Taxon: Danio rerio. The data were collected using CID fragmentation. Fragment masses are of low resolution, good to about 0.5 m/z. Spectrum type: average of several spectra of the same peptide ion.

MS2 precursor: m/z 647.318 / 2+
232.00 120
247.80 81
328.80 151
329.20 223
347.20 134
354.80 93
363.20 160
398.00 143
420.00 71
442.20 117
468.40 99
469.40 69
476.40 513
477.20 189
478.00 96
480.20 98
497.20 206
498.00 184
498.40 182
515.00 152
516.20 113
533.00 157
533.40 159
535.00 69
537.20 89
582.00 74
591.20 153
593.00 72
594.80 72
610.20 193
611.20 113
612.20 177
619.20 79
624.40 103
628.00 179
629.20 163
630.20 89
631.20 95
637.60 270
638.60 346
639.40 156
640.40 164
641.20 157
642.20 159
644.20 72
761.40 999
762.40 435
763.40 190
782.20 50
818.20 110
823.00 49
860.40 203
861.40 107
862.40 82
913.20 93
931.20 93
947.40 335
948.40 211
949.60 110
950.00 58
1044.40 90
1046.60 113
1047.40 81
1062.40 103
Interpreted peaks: y2 at 232.00; y3 at 363.20; y4 at 476.40; y5 at 591.20; y7 at 761.40; y8 at 860.40; y9 at 947.40; y10 at 1046.60; b3 at 347.20; b5 at 533.40; b8 at 818.20; b10 at 1062.40; b3-H2O at 329.20; b10-H2O at 1044.40; precursor-H2O++ at 638.60; y4 13C at 477.20; y7 13C at 762.40; y8 13C at 861.40; y9 13C at 948.40; y10 13C at 1047.40
First choice: C[Carbamidomethyl]SVSVIGDIMGR 0.99
Modified residues: carbamidomethylation on C1; Chemical formula: C52H92N16O18S2; Monoisotopic mass: 1292.6217 Da; Order not fixed by the main ion series: C1-S2, I6-G7, G11-R12